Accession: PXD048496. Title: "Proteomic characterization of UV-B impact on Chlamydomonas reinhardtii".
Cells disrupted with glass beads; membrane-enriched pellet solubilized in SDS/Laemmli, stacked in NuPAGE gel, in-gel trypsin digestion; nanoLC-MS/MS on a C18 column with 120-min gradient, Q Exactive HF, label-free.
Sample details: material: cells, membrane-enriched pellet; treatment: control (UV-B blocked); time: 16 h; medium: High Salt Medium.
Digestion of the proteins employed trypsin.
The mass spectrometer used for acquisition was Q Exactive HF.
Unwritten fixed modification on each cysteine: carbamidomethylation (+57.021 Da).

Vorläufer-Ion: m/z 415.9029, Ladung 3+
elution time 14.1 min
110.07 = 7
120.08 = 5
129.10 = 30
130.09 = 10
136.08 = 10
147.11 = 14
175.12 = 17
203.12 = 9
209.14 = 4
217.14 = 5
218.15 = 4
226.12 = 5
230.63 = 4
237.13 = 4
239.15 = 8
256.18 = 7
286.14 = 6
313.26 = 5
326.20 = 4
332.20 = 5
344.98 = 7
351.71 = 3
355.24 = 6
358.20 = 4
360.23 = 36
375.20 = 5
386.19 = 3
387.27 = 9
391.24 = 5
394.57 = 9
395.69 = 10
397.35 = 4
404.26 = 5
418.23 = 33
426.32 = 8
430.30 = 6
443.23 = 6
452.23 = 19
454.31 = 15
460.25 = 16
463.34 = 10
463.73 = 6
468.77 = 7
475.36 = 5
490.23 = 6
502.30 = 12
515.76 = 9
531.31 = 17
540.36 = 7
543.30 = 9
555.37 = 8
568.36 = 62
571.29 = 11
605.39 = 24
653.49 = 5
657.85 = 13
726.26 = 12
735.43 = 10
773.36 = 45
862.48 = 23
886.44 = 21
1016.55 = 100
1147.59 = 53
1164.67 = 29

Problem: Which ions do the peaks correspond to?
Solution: {"120.08": "b2-NH3^2", "129.10": "y1-H2O", "130.09": "y1-NH3", "147.11": "y1", "239.15": "b2-NH3", "256.18": "b2", "286.14": "int. LDG", "355.24": "b3", "358.20": "b6^2", "394.57": "parent-CH4SO^3", "418.23": "y4", "426.32": "a4", "454.31": "b4", "531.31": "y5", "540.36": "a5", "568.36": "b5"}

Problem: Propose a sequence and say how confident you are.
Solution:
#1 VRVVNM(ox)LDGVK (prob. 99%)

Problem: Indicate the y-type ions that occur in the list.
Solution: y1, y4 and y5.

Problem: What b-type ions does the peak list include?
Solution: b2, b3, b4, b5 and b6.

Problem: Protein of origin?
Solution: Large ribosomal subunit protein uL6 alpha-beta domain-containing protein (CHLRE_12g494050v5, A8JDP4), residues 124 to 134.